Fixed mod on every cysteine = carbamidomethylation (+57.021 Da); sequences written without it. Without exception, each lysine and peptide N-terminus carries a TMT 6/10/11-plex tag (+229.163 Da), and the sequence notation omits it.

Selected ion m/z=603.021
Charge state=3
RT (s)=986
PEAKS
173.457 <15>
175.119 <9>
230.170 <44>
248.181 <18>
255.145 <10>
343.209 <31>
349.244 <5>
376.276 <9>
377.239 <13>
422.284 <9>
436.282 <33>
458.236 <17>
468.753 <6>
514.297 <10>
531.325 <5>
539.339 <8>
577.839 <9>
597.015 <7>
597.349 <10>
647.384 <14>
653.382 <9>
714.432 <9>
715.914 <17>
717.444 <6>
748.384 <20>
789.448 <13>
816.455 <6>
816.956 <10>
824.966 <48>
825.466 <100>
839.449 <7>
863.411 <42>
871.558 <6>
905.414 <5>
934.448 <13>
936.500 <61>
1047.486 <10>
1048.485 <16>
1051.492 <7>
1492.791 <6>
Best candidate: FHKPGENYK (99%)
Chemical formula: C76[13C]12H134N17[15N]3O20 | Theoretical neutral mass: 1806.0397 Da | Backbone bonds with an ion: 7 of 8 | Taxon: Homo sapiens | Precursor neutral mass: 1806.041 Da | Order not fixed by the main ion series: G5-E6
Fragment matches:
376.276 → y1
539.339 → y2
653.382 → y3
839.449 → y5
936.500 → y6
468.753 → y6^2
647.384 → y7^2
715.914 → y8^2
377.239 → b1
514.297 → b2
871.558 → b3
436.282 → b3^2
577.839 → b6^2
349.244 → a1
597.015 → precursor-H2O^3
597.349 → precursor-NH3^3
230.170 → tag ion

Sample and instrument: The origin of the sample is Homo sapiens. The sample: material: sperm from semen; clinical group: normal. Digestion protease: trypsin. The fragmentation method was HCD, and the measurements were made on Orbitrap Fusion.